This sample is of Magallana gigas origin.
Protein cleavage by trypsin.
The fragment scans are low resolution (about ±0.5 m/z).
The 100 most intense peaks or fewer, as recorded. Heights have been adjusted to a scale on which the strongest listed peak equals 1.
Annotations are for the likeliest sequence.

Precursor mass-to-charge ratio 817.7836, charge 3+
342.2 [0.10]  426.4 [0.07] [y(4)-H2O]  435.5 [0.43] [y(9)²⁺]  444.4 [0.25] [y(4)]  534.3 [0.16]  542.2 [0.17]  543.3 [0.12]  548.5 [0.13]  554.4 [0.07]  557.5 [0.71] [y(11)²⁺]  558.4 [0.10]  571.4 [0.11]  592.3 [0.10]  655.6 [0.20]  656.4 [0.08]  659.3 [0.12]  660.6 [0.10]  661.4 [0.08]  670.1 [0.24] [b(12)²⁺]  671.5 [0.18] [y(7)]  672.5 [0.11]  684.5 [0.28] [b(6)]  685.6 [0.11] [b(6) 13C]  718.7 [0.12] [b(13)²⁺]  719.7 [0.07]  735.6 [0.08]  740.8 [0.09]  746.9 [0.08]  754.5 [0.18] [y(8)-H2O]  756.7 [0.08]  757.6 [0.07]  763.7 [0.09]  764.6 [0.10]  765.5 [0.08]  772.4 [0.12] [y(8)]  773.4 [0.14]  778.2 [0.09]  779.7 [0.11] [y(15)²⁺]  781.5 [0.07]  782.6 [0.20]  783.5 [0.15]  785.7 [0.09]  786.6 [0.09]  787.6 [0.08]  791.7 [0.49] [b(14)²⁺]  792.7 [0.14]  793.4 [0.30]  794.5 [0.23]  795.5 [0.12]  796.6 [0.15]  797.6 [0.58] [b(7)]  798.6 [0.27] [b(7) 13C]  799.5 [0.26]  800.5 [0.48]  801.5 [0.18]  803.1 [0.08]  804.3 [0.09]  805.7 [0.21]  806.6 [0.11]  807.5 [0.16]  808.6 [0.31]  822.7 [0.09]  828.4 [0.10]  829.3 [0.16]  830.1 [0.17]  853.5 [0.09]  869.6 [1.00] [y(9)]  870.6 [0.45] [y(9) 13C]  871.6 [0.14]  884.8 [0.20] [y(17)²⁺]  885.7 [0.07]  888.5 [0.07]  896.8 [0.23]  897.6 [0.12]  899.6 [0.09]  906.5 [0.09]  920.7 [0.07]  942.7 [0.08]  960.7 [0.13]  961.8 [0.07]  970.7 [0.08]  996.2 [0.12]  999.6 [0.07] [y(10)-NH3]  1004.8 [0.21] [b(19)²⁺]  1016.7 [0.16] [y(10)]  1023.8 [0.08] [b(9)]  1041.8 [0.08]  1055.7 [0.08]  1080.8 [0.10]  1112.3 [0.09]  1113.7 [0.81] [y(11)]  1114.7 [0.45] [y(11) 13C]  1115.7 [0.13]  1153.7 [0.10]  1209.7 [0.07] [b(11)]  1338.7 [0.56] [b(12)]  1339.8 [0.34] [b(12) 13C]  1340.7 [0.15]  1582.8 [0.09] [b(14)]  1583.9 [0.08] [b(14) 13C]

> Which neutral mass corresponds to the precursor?
From (m/z − 1.00728) × 3 we get 2450.329 Da.

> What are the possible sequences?
IKITEVLPEDAEPFPTGAVPSLK
Est. probability: 99%
Lower-ranked matches: -

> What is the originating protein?
Lon protease homolog, mitochondrial (CGI_10025364, K1REJ2), residues 304 to 326; it is shared, with other genes numbering 2.

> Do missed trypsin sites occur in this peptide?
1 altogether: after K2.

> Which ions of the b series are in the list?
b6, b7, b9, b11, b12, b13, b14 and b19.

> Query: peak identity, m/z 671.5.
m/z 671.5 is assigned as y(7), that is, the last 7 residues (GAVPSLK), charge 1+.